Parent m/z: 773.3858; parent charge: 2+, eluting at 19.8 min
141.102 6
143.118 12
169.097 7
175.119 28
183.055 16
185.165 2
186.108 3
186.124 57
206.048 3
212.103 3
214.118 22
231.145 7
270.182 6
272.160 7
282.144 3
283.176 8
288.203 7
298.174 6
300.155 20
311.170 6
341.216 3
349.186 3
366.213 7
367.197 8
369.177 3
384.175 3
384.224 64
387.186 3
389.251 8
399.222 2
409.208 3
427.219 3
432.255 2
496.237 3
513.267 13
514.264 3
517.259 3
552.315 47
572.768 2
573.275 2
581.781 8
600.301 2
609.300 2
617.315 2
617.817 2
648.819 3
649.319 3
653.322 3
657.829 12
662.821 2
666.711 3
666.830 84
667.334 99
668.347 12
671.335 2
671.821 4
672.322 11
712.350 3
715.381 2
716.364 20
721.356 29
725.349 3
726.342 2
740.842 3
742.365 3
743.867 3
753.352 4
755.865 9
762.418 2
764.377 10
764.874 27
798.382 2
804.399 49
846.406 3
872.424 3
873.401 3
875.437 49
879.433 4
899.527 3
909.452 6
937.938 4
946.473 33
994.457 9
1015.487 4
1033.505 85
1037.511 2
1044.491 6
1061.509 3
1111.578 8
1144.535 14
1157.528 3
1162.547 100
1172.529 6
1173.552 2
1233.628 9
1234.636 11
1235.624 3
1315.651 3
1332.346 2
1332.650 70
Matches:
- NVK[+42.0106]ESAAHDYTLR - firm, 99%
Mass error: -0.8 ppm
Bond coverage: 12 of 12
Protein's organism: Homo sapiens
Ions assigned: {"143.118": "imm. K(ac)", "175.119": "y1", "186.124": "a2", "214.118": "b2", "270.182": "internal-VK[+42.0106]", "272.160": "internal-K[+42.0106]E-CO", "282.144": "internal-K[+42.0106]E-H2O", "288.203": "y2", "300.155": "internal-K[+42.0106]E", "366.213": "b3-H2O", "367.197": "b3-NH3", "369.177": "internal-K[+42.0106]ES-H2O", "384.224": "b3", "387.186": "internal-K[+42.0106]ES", "389.251": "y3", "399.222": "internal-VK[+42.0106]E", "496.237": "b4-NH3", "513.267": "b4", "517.259": "y9++", "552.315": "y4", "572.768": "y10-H2O++", "581.781": "y10++", "600.301": "b5", "653.322": "b6-H2O", "657.829": "y11-H2O++", "666.830": "y11++", "667.334": "y5", "671.335": "b6", "716.364": "y12++", "725.349": "b7-NH3", "764.377": "p-H2O++", "764.874": "p-NH3++", "804.399": "y6", "875.437": "y7", "879.433": "b8", "946.473": "y8", "994.457": "b9", "1015.487": "y9-H2O", "1033.505": "y9", "1144.535": "y10-H2O", "1157.528": "b10", "1162.547": "y10", "1332.650": "y11"}

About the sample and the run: organism=Homo sapiens. Recorded for this sample: run type: fraction series; strain: Jurkat; material: cell lysate; extract: ubiquitinated peptides (COFRADIC enrichment); method: Q Exactive. Enzyme used for proteolysis: trypsin. The spectra were recorded with HCD fragmentation.